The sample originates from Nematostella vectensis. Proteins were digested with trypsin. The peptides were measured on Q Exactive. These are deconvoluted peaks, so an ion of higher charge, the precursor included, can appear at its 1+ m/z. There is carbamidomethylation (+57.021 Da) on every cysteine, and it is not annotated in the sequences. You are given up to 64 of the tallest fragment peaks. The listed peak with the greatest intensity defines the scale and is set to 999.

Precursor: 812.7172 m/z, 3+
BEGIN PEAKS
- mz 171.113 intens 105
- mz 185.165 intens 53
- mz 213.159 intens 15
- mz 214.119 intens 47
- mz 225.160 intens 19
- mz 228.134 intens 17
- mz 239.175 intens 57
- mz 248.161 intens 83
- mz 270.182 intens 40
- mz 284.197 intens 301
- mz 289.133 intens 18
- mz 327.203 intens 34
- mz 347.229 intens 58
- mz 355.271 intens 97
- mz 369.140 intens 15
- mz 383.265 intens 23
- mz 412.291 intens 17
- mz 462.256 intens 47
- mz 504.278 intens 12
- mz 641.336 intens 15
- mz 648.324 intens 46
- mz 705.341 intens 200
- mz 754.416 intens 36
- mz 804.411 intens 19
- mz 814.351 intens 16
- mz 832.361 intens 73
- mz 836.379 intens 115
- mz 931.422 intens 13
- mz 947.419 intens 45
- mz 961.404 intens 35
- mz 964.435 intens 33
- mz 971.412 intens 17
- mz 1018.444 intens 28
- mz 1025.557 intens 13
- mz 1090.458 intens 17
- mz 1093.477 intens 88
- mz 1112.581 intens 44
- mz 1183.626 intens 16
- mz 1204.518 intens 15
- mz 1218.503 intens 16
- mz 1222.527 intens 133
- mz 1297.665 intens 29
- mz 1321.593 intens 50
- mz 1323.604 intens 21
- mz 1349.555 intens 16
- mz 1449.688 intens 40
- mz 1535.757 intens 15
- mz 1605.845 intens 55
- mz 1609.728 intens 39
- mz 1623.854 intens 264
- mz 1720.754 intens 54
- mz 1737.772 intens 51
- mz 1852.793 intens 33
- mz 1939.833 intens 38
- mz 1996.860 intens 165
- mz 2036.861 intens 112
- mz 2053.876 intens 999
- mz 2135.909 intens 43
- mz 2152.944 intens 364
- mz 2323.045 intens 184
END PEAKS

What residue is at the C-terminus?
The residue is lysine (K).

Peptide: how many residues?
The peptide has 23 residues.

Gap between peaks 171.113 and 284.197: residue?
A gap of 113.084 fits leucine or isoleucine (L/I), residue mass 113.084.

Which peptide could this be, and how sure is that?
IGLVGGSDQCKVEEQMGGEDVTK (confidence 99%)

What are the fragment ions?
171.113 (b2), 185.165 (int. LV-CO), 213.159 (int. LV), 214.119 (int. VGG), 248.161 (y2), 270.182 (int. GLV), 284.197 (b3), 289.133 (int. CK), 327.203 (int. GLVG), 347.229 (y3), 355.271 (a4), 383.265 (b4), 462.256 (y4), 648.324 (y6), 705.341 (y7), 836.379 (y8), 947.419 (y9-NH3), 964.435 (y9), 1018.444 (y19-H2O 2+), 1093.477 (y10), 1204.518 (y11-H2O), 1222.527 (y11), 1321.593 (y12), 1449.688 (y13), 1609.728 (y14), 1720.754 (y15-NH3), 1737.772 (y15), 1852.793 (y16), 1939.833 (y17), 1996.860 (y18), 2036.861 (y19-NH3), 2053.876 (y19), 2135.909 (y20-NH3), 2152.944 (y20), 2323.045 (y22)

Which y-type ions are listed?
y2, y3, y4, y6, y7, y8, y9, y10, y11, y12, y13, y14, y15, y16, y17, y18, y19, y20 and y22.

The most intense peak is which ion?
m/z 2053.876 is y19: the last 19 residues (GGSDQCKVEEQMGGEDVTK), charge 1+.

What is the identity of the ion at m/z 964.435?
The ion observed at m/z 964.435 is y9. It represents the last 9 residues (QMGGEDVTK), charge 1+.